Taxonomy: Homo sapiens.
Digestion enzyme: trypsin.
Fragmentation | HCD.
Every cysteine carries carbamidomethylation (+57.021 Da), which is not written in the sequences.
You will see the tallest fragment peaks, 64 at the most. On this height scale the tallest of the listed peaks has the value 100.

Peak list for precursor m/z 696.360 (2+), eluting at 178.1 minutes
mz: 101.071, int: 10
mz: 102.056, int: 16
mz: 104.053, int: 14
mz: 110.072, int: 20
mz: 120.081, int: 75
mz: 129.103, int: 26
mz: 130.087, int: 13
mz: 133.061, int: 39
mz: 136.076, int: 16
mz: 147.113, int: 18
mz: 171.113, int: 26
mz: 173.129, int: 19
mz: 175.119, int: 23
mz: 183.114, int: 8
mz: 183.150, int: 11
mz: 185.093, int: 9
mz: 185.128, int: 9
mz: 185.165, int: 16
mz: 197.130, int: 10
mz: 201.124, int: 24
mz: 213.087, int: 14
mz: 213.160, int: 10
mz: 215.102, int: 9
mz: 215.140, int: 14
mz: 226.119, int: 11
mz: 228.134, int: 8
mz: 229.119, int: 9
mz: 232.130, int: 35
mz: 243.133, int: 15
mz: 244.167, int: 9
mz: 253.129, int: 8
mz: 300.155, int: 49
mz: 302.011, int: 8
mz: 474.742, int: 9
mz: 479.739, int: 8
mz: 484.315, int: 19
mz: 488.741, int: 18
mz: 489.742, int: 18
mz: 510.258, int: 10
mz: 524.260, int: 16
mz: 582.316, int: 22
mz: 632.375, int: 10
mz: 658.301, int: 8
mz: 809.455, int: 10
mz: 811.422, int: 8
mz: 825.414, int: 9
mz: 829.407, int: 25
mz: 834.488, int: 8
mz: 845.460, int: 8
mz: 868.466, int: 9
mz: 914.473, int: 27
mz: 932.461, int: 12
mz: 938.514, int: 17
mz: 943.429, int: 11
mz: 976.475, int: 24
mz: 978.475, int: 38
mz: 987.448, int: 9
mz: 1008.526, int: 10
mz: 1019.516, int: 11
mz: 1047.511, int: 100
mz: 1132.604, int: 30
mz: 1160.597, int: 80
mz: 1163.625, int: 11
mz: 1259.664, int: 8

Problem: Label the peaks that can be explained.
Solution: 133.061 -> y1+, 232.130 -> y2+, 243.133 -> b2+, 829.407 -> b7+, 976.475 -> b8+, 488.741 -> b8++, 1047.511 -> b9+, 524.260 -> b9++, 1160.597 -> b10+, 1259.664 -> b11+, 215.102 -> y2-NH3+, 479.739 -> b8-H2O++, 102.056 -> a1+, 215.140 -> a2+, 1019.516 -> a9+, 1132.604 -> a10+, 120.081 -> F immonium

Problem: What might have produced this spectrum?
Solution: ELDRDTVFALVN
Posterior probability: 98%

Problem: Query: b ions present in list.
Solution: b2, b7, b8, b9, b10 and b11.